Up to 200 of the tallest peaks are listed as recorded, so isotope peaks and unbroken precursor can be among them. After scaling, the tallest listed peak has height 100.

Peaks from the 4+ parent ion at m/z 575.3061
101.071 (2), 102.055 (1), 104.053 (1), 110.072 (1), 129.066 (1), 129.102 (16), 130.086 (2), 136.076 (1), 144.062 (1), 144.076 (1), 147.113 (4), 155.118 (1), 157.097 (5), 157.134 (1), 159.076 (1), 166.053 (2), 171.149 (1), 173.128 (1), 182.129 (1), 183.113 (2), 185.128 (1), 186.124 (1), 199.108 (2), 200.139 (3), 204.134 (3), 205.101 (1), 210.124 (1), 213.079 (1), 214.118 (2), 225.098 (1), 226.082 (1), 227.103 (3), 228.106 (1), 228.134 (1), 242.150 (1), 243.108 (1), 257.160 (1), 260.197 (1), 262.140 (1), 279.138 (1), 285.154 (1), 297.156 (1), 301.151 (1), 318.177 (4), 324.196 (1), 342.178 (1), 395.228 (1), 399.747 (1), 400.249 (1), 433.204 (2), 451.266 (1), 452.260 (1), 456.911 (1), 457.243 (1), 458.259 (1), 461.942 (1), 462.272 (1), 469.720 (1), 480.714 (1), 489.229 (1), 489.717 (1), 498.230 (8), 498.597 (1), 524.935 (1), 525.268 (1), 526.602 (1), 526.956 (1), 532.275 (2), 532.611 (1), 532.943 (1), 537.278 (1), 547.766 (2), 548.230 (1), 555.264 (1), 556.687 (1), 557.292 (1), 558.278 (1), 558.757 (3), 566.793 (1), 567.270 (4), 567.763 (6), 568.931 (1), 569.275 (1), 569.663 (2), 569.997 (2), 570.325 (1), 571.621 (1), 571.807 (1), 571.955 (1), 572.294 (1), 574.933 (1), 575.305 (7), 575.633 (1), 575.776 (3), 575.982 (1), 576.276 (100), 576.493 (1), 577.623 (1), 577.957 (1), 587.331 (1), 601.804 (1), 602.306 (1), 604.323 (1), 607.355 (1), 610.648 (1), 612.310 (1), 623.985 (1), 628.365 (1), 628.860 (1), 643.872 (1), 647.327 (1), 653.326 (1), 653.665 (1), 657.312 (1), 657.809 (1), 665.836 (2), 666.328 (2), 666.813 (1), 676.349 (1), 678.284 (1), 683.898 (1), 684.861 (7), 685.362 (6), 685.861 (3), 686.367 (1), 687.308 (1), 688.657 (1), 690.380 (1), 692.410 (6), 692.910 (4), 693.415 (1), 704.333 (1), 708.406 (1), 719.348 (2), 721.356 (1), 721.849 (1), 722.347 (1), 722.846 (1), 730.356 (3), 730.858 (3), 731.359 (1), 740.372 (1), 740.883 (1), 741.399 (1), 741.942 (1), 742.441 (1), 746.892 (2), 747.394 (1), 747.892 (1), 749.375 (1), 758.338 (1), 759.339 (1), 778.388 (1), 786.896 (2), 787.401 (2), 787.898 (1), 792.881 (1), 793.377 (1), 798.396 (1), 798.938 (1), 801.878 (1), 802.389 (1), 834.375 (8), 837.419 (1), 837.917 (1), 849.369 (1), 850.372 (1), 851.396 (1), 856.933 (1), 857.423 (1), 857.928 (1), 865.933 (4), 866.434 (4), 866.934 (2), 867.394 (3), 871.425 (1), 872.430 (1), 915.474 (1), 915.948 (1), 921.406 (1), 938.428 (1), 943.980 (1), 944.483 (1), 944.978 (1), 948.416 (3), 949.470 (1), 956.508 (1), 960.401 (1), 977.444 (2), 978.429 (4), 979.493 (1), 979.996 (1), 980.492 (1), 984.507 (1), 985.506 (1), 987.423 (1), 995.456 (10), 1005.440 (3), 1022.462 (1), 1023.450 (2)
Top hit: QVIAGVGTLEQEHAQYRRDK [99%]
Formula: C98H160N32O32
Mass error: +3.3 ppm
Intensity explained: 24%
Bonds covered: 13 of 19
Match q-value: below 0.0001
Protein match: Ras GTPase-activating protein 3 (Rasa3, Q60790)
Position in protein: 782-801
Organism: Mus musculus
Precursor neutral mass: 2297.195 Da
Order not fixed by the main ion series: Q1-V2, H13-R18
Annotated peaks: 147.113 = y1 +K, 262.140 = y2 +D, 537.278 = y8 2+, 601.804 = y9 2+ +E, 665.836 = y10 2+ +Q, 730.356 = y11 2+ +E, 786.896 = y12 2+ +L, 524.935 = y12 3+, 837.419 = y13 2+ +T, 865.933 = y14 2+ +G, 577.623 = y14 3+, 915.474 = y15 2+ +V, 610.648 = y15 3+, 943.980 = y16 2+ +G, 979.493 = y17 2+ +A, 653.326 = y17 3+, 228.134 = b2 +QV, 129.102 = y1-H2O, 130.086 = y1-NH3, 657.312 = y10-NH3 2+, 721.356 = y11-H2O 2+, 721.849 = y11-NH3 2+, 778.388 = y12-NH3 2+, 856.933 = y14-H2O 2+, 857.423 = y14-NH3 2+, 210.124 = b2-H2O, 324.196 = b3-NH3, 395.228 = b4-NH3, 451.266 = b5-H2O, 607.355 = b7-H2O, 708.406 = b8-H2O, 101.071 = a1, 200.139 = a2, 575.305 = parent 4+, 214.118 = internal-GVG, 242.150 = internal-IAG, 285.154 = internal-AGVG, 102.055 = imm E, 110.072 = imm H, 136.076 = imm Y, 525.268 = y12 3+ isotope, 577.957 = y14 3+ isotope, 602.306 = y9 2+ isotope, 653.665 = y17 3+ isotope, 657.809 = y10-NH3 2+ isotope, 722.347 = y11-NH3 2+ isotope, 722.846 = y11-NH3 2+ 2nd isotope, 730.858 = y11 2+ isotope, 731.359 = y11 2+ 2nd isotope, 787.401 = y12 2+ isotope, 787.898 = y12 2+ 2nd isotope, 837.917 = y13 2+ isotope, 857.928 = y14-NH3 2+ isotope, 866.434 = y14 2+ isotope, 866.934 = y14 2+ 2nd isotope, 944.483 = y16 2+ isotope, 944.978 = y16 2+ 2nd isotope, 979.996 = y17 2+ isotope, 980.492 = y17 2+ 2nd isotope

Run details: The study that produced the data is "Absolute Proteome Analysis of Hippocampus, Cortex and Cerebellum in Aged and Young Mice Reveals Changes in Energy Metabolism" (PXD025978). The sample comes from Mus musculus. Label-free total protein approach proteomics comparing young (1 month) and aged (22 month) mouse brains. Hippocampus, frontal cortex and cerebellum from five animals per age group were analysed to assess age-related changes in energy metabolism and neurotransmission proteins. Conditions of this sample: strain: C57BL/10J; extract: SDS lysate, MED FASP LysC and trypsin digest. The protease here was trypsin. The mass spectrometer used was Q Exactive HF, with HCD as the fragmentation method.